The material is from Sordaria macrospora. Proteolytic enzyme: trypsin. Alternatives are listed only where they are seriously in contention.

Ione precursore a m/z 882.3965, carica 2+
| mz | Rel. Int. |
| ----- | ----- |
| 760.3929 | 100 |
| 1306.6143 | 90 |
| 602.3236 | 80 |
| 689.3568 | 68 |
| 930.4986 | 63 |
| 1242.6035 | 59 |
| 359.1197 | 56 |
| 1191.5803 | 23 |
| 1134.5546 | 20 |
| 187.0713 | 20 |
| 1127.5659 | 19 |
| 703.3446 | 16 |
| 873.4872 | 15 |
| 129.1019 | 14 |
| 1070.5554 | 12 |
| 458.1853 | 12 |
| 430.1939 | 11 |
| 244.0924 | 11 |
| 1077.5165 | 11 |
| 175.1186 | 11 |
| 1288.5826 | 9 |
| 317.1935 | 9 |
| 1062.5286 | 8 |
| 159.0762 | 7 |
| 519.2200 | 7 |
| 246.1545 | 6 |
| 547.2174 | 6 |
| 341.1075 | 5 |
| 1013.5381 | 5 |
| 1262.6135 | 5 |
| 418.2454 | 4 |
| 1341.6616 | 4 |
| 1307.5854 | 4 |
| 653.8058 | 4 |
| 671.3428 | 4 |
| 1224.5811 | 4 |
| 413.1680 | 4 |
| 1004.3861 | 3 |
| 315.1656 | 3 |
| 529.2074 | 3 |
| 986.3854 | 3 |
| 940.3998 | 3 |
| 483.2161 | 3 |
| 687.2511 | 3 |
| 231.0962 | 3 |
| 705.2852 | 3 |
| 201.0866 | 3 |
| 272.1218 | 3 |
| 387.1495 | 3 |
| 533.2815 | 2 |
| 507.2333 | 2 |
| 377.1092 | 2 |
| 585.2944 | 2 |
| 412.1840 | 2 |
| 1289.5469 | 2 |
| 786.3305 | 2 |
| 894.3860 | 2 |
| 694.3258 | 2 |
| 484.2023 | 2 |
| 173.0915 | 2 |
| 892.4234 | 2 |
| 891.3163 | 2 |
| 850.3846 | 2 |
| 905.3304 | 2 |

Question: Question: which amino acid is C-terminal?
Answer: Arginine [R].

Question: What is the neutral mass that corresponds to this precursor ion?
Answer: 1762.778 Da, the result of (m/z minus 1.00728) times 2.

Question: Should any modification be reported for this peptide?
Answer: Yes, the peptide bears deamidation on N6 and oxidation on M9.

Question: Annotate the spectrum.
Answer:
760.3929 y8
1306.6143 y14
602.3236 y6
689.3568 y7
930.4986 y10
1242.6035 y14-CH4SO
359.1197 b4
1191.5803 y13
1134.5546 y12
187.0713 b2
703.3446 y15^2
873.4872 y9
1070.5554 y12-CH4SO
458.1853 b5
430.1939 a5
244.0924 b3
1077.5165 y11
175.1186 y1
1288.5826 y14-H2O
317.1935 y3
159.0762 a2
246.1545 y2
341.1075 b4-H2O
1013.5381 y11-CH4SO
418.2454 y4
653.8058 y14^2
671.3428 y7-H2O
1004.3861 b11
986.3854 b11-H2O
940.3998 b11-CH4SO
687.2511 b8
272.1218 internal GDV
387.1495 internal GDVN(+0.98)
377.1092 internal N(+0.98)GGM(+15.99)
585.2944 y6-NH3
694.3258 y15-H2O^2
173.0915 internal TA
891.3163 b10

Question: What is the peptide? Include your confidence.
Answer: DAGDVN(+0.98)GGM(+15.99)GIASPSTAAR
Estimated probability: 99%
Runners-up: n/a

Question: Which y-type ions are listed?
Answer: y1, y2, y3, y4, y6, y7, y8, y9, y10, y11, y12, y13, y14 and y15.